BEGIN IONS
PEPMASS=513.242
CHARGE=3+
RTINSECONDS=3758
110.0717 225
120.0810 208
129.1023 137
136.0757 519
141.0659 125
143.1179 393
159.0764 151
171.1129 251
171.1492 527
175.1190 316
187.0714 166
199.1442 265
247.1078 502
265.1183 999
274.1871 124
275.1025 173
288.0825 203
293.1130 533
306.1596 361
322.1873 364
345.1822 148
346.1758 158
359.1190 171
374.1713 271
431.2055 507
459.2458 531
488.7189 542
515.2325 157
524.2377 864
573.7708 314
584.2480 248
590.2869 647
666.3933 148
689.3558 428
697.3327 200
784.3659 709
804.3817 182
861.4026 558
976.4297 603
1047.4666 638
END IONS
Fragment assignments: y1 at 175.1190, y2 at 322.1873, y3 at 459.2458, y4 at 590.2869, y5 at 689.3558, y5 2+ at 345.1822, y6 at 804.3817, y7 at 861.4026, y7 2+ at 431.2055, y8 at 976.4297, y8 2+ at 488.7189, y9 at 1047.4666, y9 2+ at 524.2377, y10 2+ at 573.7708, b2 at 293.1130, y9-H2O 2+ at 515.2325, b2-H2O at 275.1025, b3-H2O at 374.1713, a2 at 265.1183, internal-VA-CO at 143.1179, internal-AD-CO at 159.0764, internal-VA at 171.1129, internal-VV-CO at 171.1492, internal-AD at 187.0714, internal-VV at 199.1442, internal-DGD at 288.0825, internal-ADGD at 359.1190, imm H at 110.0717, imm F at 120.0810, imm Y at 136.0757
Best match: EYVVADGDVMHFR
Chance of being right: 0.99
Not ruled out: nothing close
Chemical formula: C68H100N18O21S; Calculated monoisotopic mass: 1536.7031 Da; Explained intensity: 81%; Backbone bonds with an ion: 11 of 12

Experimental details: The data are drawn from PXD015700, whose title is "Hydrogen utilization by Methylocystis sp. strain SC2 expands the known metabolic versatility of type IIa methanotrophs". Organism: Methylocystis hydrogenophila. Sample details: strain: SC2; material: cells. The proteins were cleaved with trypsin. Mass spectrometer: Q Exactive.